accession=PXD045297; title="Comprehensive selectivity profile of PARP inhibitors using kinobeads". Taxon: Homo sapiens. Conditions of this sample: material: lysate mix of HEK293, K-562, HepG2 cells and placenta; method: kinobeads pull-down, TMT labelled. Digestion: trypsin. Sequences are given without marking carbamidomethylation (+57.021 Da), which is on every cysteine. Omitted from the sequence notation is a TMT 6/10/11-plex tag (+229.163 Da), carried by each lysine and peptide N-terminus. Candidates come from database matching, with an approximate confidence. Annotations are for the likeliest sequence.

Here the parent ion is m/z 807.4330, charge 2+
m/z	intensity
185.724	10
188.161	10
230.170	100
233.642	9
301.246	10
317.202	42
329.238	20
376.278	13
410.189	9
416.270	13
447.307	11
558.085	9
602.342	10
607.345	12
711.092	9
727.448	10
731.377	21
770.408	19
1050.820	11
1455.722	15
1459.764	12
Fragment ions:
376.278 → y1 +K
447.307 → y2 +A
607.345 → y3 +C
770.408 → y4 +Y
317.202 → b1 +S
416.270 → b2 +V
602.342 → b4 +EG
731.377 → b5 +E
230.170 → tag ion
Best hit: SVEGEIYCAK, probability 0.99
Chemical formula: C65[13C]8H118N14[15N]2O22S | Calculated monoisotopic mass: 1612.8536 Da | Mass error: -1.4 ppm | Matched intensity: 65% | Protein match: Protein FAM83A (FAM83A, Q86UY5) | Precursor neutral mass: 1612.851 Da | Order taken from the database: E3-G4